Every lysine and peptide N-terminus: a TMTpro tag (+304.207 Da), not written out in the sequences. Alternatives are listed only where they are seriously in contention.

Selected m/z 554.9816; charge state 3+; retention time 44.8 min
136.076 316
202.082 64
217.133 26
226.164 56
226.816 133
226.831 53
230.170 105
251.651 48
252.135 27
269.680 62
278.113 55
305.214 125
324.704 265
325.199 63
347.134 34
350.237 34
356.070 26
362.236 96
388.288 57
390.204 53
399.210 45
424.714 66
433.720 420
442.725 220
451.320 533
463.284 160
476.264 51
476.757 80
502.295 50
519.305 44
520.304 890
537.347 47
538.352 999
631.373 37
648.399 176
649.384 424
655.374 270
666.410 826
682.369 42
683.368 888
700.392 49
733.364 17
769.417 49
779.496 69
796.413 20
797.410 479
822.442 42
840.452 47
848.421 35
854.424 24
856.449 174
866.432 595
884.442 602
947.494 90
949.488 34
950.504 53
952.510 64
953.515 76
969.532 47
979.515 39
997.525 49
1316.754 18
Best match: GTGYNSIQSK
Certainty: 99%
Elemental formula: C60[13C]14H121N15[15N]4O23 | Mass error: -0.2 ppm | Explained intensity: 79% | Cleavages seen: 9 of 9 | Species: Bdellovibrio bacteriovorus | Precursor neutral mass: 1661.923 Da | Order taken from the database: none
Marked peaks: y1 = 451.320, y1++ = 226.164, y2 = 538.352, y2++ = 269.680, y3 = 666.410, y4 = 779.496, b1 = 362.236, b2 = 463.284, b3 = 520.304, b4 = 683.368, b5 = 797.410, b6 = 884.442, b7 = 997.525, y3-H2O = 648.399, y3-NH3 = 649.384, y3-H2O++ = 324.704, y3-NH3++ = 325.199, b3-H2O = 502.295, b6-H2O = 866.432, b7-H2O = 979.515, a4 = 655.374, a5 = 769.417, a6 = 856.449, a7 = 969.532, int NS = 202.082, int YN = 278.113, imm(Y) = 136.076, tag ion = 305.214

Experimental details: The origin of the sample is Bdellovibrio bacteriovorus HD100. Sample conditions: strain: HD100 and K-12 MG1655; material: cell pellet; genotype: wild type; medium: Ca/HEPES buffer. Enzyme: trypsin. These spectra were measured on Orbitrap Fusion Lumos.